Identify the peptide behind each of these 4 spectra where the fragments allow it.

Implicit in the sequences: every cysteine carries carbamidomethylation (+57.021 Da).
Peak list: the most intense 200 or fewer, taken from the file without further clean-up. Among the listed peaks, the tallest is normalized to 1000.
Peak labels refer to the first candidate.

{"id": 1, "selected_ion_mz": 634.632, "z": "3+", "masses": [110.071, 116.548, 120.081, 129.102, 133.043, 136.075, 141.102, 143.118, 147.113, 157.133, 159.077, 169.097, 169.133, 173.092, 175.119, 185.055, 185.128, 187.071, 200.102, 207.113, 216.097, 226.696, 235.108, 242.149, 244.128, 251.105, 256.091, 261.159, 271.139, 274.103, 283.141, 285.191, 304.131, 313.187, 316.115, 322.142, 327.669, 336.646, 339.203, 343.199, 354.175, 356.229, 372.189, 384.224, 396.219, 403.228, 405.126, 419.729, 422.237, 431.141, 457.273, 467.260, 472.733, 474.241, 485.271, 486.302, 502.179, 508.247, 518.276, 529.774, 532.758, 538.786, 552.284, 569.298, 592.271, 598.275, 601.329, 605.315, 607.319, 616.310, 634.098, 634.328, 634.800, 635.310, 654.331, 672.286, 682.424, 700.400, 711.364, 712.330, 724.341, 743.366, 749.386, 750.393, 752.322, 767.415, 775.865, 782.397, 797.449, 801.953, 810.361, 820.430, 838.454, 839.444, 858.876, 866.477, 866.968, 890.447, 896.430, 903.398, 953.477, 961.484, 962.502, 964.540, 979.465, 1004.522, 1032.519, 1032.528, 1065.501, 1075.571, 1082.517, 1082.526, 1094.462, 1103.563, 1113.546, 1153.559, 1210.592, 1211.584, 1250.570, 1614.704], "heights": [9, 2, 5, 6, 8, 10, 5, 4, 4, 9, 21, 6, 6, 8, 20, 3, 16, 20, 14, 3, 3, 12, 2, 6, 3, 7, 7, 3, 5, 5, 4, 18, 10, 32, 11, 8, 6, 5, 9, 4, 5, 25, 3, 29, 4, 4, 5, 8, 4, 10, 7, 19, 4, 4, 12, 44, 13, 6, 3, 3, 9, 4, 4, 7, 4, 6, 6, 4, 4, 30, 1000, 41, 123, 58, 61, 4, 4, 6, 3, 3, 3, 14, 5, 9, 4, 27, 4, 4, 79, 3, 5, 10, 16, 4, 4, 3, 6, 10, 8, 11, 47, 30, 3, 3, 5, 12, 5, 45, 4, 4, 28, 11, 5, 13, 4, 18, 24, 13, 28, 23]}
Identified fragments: 147.11 (y1 +K) | 569.30 (y5) | 743.37 (y7 +SS) | 372.19 (y7^2+) | 903.40 (y8 +C) | 1113.55 (y10 +PL) | 1210.59 (y11 +P) | 1614.70 (y14 +PCM(ox)) | 185.13 (b2 +LA) | 129.10 (y1-18) | 354.18 (y3-17) | 552.28 (y5-17) | 672.29 (b6-18) | 979.47 (b9-18) | 157.13 (a2) | 110.07 (Imm-H) | 133.04 (Imm-C(cam))
Sequences that fit:
- LATPCM(ox)PPLCSSPTSHK with an M+2 precursor (0.85)
PTMs: oxidation on M6
Protein match: E3 ubiquitin-protein ligase HERC2 (HERC2, O95714)
Taxon: Homo sapiens

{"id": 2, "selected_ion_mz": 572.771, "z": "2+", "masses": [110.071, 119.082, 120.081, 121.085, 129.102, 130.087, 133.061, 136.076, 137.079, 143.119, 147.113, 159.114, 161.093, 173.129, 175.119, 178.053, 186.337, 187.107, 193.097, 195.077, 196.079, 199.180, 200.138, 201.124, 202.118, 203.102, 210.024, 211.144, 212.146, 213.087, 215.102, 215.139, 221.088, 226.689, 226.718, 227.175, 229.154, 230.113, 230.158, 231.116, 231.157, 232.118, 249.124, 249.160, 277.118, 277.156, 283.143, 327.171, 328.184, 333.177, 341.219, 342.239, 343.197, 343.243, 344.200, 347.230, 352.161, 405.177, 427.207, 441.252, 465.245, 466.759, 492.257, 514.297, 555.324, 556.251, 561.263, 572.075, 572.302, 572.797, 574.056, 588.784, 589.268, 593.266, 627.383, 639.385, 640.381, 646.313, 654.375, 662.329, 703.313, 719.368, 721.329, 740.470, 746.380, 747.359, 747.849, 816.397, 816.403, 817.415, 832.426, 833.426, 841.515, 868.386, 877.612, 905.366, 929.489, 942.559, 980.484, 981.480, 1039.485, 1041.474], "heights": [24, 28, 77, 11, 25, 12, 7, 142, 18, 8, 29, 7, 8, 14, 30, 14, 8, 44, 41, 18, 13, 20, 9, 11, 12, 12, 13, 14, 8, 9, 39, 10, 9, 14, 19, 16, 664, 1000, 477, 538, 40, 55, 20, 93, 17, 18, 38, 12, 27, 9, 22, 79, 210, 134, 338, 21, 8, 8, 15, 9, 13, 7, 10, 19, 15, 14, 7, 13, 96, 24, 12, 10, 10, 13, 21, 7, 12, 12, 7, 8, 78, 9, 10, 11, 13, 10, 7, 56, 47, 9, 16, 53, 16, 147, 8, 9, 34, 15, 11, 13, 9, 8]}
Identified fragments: 147.11 (y1 +K) | 333.18 (y3 +AD) | 593.27 (y5 +EM) | 721.33 (y6 +Q) | 868.39 (y7 +F) | 981.48 (y8 +I) | 277.16 (b2 +YI) | 129.10 (y1-18) | 130.09 (y1-17) | 703.31 (y6-18) | 352.16 (y6-18^2+) | 249.16 (a2) | 120.08 (Imm-F) | 136.08 (Imm-Y) | 121.09 (Imm-F isotope) | 137.08 (Imm-Y isotope)
Sequences that fit:
- YIFQEMADK (0.80)

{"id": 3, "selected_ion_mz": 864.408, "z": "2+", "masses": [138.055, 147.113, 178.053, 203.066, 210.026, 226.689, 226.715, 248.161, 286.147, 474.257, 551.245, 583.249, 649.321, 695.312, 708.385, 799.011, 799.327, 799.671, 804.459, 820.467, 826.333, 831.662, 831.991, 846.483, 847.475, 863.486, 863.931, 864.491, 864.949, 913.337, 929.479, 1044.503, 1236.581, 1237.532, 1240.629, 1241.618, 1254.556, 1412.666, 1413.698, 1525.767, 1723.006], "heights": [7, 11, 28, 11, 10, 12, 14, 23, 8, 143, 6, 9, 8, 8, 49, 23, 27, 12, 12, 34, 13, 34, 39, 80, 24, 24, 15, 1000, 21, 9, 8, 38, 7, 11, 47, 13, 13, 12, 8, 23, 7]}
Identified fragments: 147.11 (y1 +K) | 248.16 (y2 +T) | 474.26 (y4 +PE) | 929.48 (y8) | 1044.50 (y9 +D) | 1240.63 (y11 +PV) | 649.32 (y12^2+ +G) | 1412.67 (y13 +N(deam)) | 1525.77 (y14 +L) | 203.07 (b2 +SD) | 1254.56 (b12) | 1237.53 (b12-17)
Sequences that fit:
- SDLN(deam)GPVDNNNIPETK (0.98)
PTMs: deamidation on N4
Protein match: Amyloid-beta A4 precursor protein-binding family A member 2 (APBA2, Q99767)
Taxon: Homo sapiens

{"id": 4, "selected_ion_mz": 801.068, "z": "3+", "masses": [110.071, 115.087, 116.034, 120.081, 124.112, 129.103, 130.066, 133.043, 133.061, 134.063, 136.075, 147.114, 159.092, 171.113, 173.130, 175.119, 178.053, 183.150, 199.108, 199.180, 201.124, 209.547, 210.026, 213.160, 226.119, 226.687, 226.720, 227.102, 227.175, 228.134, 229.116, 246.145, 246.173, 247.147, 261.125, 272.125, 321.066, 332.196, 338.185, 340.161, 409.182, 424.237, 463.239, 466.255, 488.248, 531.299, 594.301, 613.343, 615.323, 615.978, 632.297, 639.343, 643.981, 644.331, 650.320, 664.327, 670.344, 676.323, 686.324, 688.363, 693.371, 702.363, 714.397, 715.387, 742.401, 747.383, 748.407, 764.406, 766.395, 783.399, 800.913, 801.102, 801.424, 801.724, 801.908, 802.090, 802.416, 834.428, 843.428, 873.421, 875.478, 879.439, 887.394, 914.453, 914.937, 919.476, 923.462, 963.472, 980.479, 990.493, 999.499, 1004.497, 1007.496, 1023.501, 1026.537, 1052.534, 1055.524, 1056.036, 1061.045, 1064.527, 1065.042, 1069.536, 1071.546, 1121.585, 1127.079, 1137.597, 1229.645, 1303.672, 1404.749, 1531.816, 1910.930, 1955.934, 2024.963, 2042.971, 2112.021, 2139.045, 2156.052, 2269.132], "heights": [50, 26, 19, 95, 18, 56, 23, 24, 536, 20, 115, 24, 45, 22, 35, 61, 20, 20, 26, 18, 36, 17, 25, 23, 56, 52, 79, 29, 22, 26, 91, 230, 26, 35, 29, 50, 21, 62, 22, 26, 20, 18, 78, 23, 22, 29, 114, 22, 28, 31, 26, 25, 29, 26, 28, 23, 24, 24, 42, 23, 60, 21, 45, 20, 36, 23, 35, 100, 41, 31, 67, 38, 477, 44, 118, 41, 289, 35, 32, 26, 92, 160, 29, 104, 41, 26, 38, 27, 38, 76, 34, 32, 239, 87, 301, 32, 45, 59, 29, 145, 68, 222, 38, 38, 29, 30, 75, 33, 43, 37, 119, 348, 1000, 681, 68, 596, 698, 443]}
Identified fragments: 133.06 (y1 +N) | 246.15 (y2 +L) | 340.16 (b4) | 639.34 (b7 +SVI) | 875.48 (b9 +HV) | 1303.67 (b13) | 834.43 (b16^2+ +VQH) | 914.45 (b17^2+ +C) | 1955.93 (b18 +Q) | 2042.97 (b19 +S) | 2156.05 (b20 +I) | 2269.13 (b21 +L) | 116.03 (y1-17) | 228.13 (y2-18) | 229.12 (y2-17) | 873.42 (y15-17^2+) | 409.18 (b5-18) | 2024.96 (b19-18) | 2139.05 (b20-17) | 1069.54 (b20-18^2+) | 173.13 (internal SI-28) | 199.18 (internal IL-28) | 201.12 (internal SI) | 213.16 (internal VI) | 226.12 (internal PQ) | 227.18 (internal IL) | 110.07 (Imm-H) | 133.04 (Imm-C(cam)) | 134.06 (y1 isotope) | 247.15 (y2 isotope)
Sequences that fit:
- GGPQSVIHVLADEVQHCQSILN (0.45)

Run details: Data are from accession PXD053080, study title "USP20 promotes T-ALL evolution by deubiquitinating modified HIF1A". In terms of species, the sample is from Homo sapiens. Digest: trypsin. What were the spectra measured on? Orbitrap Exploris 480. Charge deconvolution was applied to those fragments whose charge was readable.